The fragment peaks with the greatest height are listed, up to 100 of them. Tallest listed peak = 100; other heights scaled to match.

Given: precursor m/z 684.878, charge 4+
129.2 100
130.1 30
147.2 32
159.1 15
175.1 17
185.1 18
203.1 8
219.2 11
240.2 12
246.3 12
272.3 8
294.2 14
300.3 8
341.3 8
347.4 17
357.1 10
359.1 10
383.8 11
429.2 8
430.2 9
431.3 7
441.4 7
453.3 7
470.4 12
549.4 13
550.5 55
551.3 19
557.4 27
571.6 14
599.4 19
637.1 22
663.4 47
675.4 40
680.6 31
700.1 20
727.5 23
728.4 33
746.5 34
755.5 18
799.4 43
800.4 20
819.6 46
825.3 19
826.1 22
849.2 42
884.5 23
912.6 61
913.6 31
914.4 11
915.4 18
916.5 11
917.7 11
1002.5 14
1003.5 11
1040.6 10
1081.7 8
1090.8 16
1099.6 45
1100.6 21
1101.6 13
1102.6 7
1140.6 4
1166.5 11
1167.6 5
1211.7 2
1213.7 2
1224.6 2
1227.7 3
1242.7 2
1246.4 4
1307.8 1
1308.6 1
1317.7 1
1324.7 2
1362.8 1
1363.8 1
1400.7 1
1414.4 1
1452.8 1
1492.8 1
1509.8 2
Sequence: RIEAEEAIKGLNGQKPSGATEPITVK
Confidence in the match: 99%
Modified residues: none
Molecular formula: C118H202N34O40
Calculated mass: 2735.4818 Da
Share of listed intensity explained: 60%
Cleavages seen: 16 of 25
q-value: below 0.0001
Protein match: ELAV-like protein 4 (Elavl4, Q61701)
Location: 188-213
Measured neutral mass: 2735.483 Da
Residues whose order the peaks leave open: R1-A4, L11-N12, G13-Q14, G18-E21, P22-I23
Ion assignments: a(1) or y(1)-H2O 129.2, b(8) 912.6, y(11)^2 550.5, b(15)^2 819.6, y(11) 1099.6, b(7) 799.4, y(17)^2 849.2, b(14)-H2O^2 746.5, b(6) 728.4, y(1) 147.2, b(8) iso1 913.6, parent-H2O^4 680.6, y(5) 557.4, b(21)^3 727.5, y(11) iso1 1100.6, b(7) iso1 800.4, b(5) 599.4, y(9) 915.4, y(3) 347.4, b(21)^2 1090.8, y(10) 1002.5, b(10)^2 549.4, b(4) 470.4, y(2) 246.3, y(10) iso1 1003.5, y(9) iso1 916.5, b(9) 1040.6, b(5)^2 300.3, b(4)-NH3 453.3, b(24)^2 1246.4, y(12) 1227.7, b(12) 1324.7, b(14) 1509.8

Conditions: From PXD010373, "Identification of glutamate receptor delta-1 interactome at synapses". The sample comes from Mus musculus. The sample: strain: Swiss; material: brain synaptic membrane fraction; time: postnatal day 15; extract: immunoprecipitation, on-bead tryptic digest. Digestion of the proteins employed trypsin. MS instrument: Orbitrap Fusion Lumos | fragmentation: HCD. Fragment masses are of low resolution, good to about 0.5 m/z.